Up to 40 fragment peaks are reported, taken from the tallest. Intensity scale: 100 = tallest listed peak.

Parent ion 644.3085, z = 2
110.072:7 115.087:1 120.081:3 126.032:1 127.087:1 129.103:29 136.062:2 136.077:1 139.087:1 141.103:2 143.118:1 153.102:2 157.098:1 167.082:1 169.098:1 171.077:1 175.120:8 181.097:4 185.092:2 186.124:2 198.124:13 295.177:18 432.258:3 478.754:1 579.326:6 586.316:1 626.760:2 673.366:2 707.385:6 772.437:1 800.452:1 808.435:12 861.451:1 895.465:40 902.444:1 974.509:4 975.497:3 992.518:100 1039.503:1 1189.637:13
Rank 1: S(+79.97)KPSTQFGSLR
Match confidence: near certain, 99%
Not ruled out: none found
Mods: phosphorylation on S1
Elemental formula: C52H87N16O20P
Theoretical neutral mass: 1286.6020 Da
Precursor error: +0.3 ppm
Matched intensity: 73%
Precursor neutral mass: 1286.602 Da
Peak assignments: 175.12 = y_1 | 432.26 = y_4 | 579.33 = y_5 | 707.39 = y_6 | 808.44 = y_7 | 895.47 = y_8 | 992.52 = y_9 | 974.51 = y_9-H2O | 975.50 = y_9-NH3 | 198.12 = b_2-H3PO4 | 295.18 = b_3-H3PO4 | 902.44 = b_9-H3PO4 | 157.10 = int(PS-CO) | 167.08 = int(PS-H2O) | 185.09 = int(PS) | 120.08 = immonium F

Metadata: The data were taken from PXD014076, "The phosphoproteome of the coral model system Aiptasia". Organism(s): Exaiptasia diaphana. Experimental condition: material: whole anemones; extract: TiO2 phosphopeptide enrichment after high pH fractionation. Enzyme: trypsin. Note that fragments of known charge are reported as if singly charged.